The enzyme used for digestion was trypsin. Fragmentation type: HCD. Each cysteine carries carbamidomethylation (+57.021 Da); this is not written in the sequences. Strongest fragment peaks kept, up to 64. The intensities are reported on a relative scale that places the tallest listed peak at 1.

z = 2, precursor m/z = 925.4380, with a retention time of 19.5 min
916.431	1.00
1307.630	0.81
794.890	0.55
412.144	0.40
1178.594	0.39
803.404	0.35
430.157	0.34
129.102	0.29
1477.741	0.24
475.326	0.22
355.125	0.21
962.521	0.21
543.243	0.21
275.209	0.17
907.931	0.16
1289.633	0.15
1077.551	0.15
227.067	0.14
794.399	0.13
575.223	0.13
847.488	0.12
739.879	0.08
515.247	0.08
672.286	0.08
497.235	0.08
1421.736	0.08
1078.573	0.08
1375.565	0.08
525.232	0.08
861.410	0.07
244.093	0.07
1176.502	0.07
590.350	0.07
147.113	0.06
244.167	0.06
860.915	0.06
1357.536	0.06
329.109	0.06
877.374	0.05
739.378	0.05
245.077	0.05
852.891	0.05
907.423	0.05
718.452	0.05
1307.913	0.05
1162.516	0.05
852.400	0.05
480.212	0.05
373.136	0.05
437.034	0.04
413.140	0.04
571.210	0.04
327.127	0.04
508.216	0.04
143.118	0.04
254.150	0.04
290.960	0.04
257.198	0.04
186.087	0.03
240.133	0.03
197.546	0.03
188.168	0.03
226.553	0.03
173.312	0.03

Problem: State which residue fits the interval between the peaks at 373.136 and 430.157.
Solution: The residue mass of glycine (G) is 57.021, which matches the gap of 57.021.

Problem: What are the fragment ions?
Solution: 147.11: y(1) +K; 275.21: y(2) +K; 475.33: y(4) +SL; 590.35: y(5) +D; 718.45: y(6) +K; 847.49: y(7) +E; 962.52: y(8) +D; 1077.55: y(9) +D; 1178.59: y(10) +T; 1307.63: y(11) +E; 1477.74: y(13) +GI; 739.38: y(13)²⁺; 803.40: y(14)²⁺ +Q; 860.92: y(15)²⁺ +D; 245.08: b(2) +ED; 373.14: b(3) +Q; 430.16: b(4) +G; 543.24: b(5) +I; 672.29: b(6) +E; 1375.57: b(12); 852.40: b(15)²⁺ +SLK; 129.10: y(1)-H2O; 257.20: y(2)-H2O; 1289.63: y(11)-H2O; 794.40: y(14)-H2O²⁺; 794.89: y(14)-NH3²⁺; 227.07: b(2)-H2O; 355.13: b(3)-H2O; 412.14: b(4)-H2O; 525.23: b(5)-H2O; 1357.54: b(12)-H2O; 515.25: a(5); 916.43: parent-H2O²⁺; 186.09: int. QG; 244.09: int. DQ; 739.88: y(13)²⁺ 13C; 861.41: y(15)²⁺ 13C

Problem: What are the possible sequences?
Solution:
  EDQGIETDDEKDSLKK 99%

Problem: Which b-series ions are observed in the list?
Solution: b2, b3, b4, b5, b6, b12 and b15.

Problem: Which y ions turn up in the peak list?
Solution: y1, y2, y4, y5, y6, y7, y8, y9, y10, y11, y13, y14 and y15.

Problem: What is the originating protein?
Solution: Rab GTPase-activating protein 1-like, isoform 10 (RABGAP1L, B7ZAP0), residues 164 to 179.